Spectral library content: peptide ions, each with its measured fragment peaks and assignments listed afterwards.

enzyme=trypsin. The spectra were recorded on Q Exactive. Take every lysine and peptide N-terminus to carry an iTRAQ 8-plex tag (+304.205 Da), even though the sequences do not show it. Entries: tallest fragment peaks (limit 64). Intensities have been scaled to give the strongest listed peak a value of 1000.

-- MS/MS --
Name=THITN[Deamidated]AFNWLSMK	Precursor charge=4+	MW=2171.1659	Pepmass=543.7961
1) 104.053	48 Imm-M
2) 110.071	89 Imm-H
3) 130.065	280
4) 132.080	127
5) 141.093	75
6) 143.081	88
7) 143.109	62
8) 145.100	23
9) 147.110	96
10) 159.091	1000 Imm-W
11) 159.103	38
12) 187.087	27
13) 191.085	30
14) 201.182	104
15) 203.183	189
16) 219.194	77
17) 221.194	141
18) 256.107	18
19) 258.162	23
20) 262.118	55 int. FN
21) 272.160	118 b2(2+)
22) 305.206	45
23) 328.703	119 b3(2+)
24) 362.227	19
25) 370.220	87 b4-H2O(2+)
26) 379.226	147 b4(2+)
27) 388.246	56
28) 406.255	80 b1
29) 413.737	20
30) 428.234	20
31) 436.740	122 b5(2+)
32) 449.246	23
33) 451.313	296 y1
34) 458.262	26
35) 463.251	131 b6-H2O(2+)
36) 472.259	233 b6(2+)
37) 515.313	24 a2
38) 522.790	45
39) 525.297	40 b2-H2O
40) 531.793	80
41) 545.791	130 b7(2+)
42) 549.227	47
43) 580.301	70
44) 582.352	95 y2
45) 588.810	53
46) 593.807	24 b8-H2O(2+)
47) 602.813	186 b8(2+)
48) 628.402	49 a3
49) 656.399	120 b3
50) 668.389	19
51) 669.384	386 y3
52) 739.442	22 b4-H2O
53) 757.441	49 b4
54) 782.464	57 y4
55) 872.468	57 b5
56) 943.498	59 b6
57) 985.221	21
58) 985.558	157
59) 1086.563	57
60) 1087.083	91
61) 1136.249	24
62) 1204.601	73 b8
63) 1259.734	48
64) 1478.802	20
Posterior probability: 0.99